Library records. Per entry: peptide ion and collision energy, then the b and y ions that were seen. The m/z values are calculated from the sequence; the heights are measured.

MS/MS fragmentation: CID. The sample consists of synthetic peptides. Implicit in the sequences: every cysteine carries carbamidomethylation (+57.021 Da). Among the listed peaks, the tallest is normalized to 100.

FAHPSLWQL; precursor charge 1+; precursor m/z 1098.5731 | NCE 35
```text
(356.172, 6) b3
(446.240, 5) y3
(453.224, 1) b4
(540.257, 5) b5
(559.324, 1) y4
(646.356, 4) y5
(653.341, 25) b6
(743.409, 100) y6
(839.420, 63) b7
(880.468, 35) y7
(951.505, 2) y8
(967.478, 75) b8
```

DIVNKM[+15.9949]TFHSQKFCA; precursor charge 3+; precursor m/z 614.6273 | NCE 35
```text
(229.118, 16) b2
(250.086, 8) y2
(263.128, 1) y4 2+
(327.157, 1) y5 2+
(328.187, 5) b3
(359.184, 1) b6 2+
(397.154, 6) y3
(439.203, 15) y7 2+
(442.230, 3) b4
(483.242, 2) b8 2+
(512.737, 4) y8 2+
(525.249, 11) y4
(551.771, 17) b9 2+
(563.261, 11) y9 2+
(570.325, 46) b5
(595.287, 11) b10 2+
(636.779, 13) y10 2+
(653.308, 9) y5
(659.316, 8) b11 2+
(700.826, 24) y11 2+
(717.360, 8) b6
(723.364, 19) b12 2+
(740.340, 35) y6
(757.848, 77) y12 2+
(796.898, 15) b13 2+
(807.382, 100) y13 2+
(818.408, 5) b7
(877.398, 22) y7
(965.476, 7) b8
(1024.467, 2) y8
(1102.535, 1) b9
(1125.515, 1) y9
(1189.567, 1) b10
(1272.550, 1) y10
(1317.626, 1) b11
(1400.645, 1) y11
```

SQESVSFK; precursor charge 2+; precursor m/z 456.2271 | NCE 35
```text
(147.113, 1) y1
(216.098, 44) b2
(284.160, 1) y5 2+
(294.181, 3) y2
(345.140, 11) b3
(381.213, 13) y3
(412.711, 5) y7 2+
(432.173, 2) b4
(480.282, 4) y4
(531.241, 2) b5
(567.314, 27) y5
(618.273, 1) b6
(696.356, 100) y6
(765.341, 1) b7
(824.415, 1) y7
```

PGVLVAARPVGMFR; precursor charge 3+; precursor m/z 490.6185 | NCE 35
```text
(155.081, 10) b2
(175.119, 3) y1
(227.118, 2) y3 2+
(254.150, 22) b3
(305.163, 1) y5 2+
(322.187, 1) y2
(353.689, 3) y6 2+
(367.234, 14) b4
(382.742, 16) b8 2+
(431.269, 1) b9 2+
(431.739, 3) y7 2+
(453.228, 1) y3
(466.302, 10) b5
(467.258, 22) y8 2+
(502.777, 41) y9 2+
(509.314, 2) b11 2+
(510.249, 3) y4
(537.340, 4) b6
(552.311, 65) y10 2+
(608.853, 79) y11 2+
(609.318, 76) y5
(648.368, 1) b13 2+
(658.387, 58) y12 2+
(686.898, 100) y13 2+
(706.370, 26) y6
(764.478, 1) b8
(1017.620, 1) b11
(1216.698, 1) y11
```